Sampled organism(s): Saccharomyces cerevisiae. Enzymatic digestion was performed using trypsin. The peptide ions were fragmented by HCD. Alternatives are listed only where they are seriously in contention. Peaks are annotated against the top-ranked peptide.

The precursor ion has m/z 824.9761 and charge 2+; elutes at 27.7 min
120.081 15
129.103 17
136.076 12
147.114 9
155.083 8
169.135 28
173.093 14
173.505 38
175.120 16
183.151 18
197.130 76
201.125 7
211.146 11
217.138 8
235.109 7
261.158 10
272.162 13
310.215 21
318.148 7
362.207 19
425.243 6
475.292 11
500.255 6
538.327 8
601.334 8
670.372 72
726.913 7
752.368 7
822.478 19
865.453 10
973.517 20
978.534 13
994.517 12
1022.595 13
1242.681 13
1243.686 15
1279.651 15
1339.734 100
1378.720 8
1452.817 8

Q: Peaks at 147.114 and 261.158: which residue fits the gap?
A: Observed difference: 114.044. Matching residue: asparagine (N). Residue mass: 114.043.

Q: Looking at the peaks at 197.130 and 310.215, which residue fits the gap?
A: A difference of 113.085 is observed; it matches leucine or isoleucine (L/I), residue mass 113.084.

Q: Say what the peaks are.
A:
147.114	y1 +K
261.158	y2 +N
362.207	y3 +T
475.292	y4 +I
822.478	y7 +SFL
1022.595	y9 +SI
1242.681	y11 +GY
1339.734	y12 +P
670.372	y12(2+)
1452.817	y13 +I
726.913	y13(2+)
197.130	b2 +VP
310.215	b3 +I
129.103	y1-H2O
169.135	a2
155.083	int. PG
183.151	int. PI-CO
201.125	int. SI
211.146	int. PI
235.109	int. SF
318.148	int. PGY
120.081	immonium F
136.076	immonium Y
1243.686	y11 iso1

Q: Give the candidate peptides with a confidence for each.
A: VPIPGYSISFLITNK
Probability correct: 0.99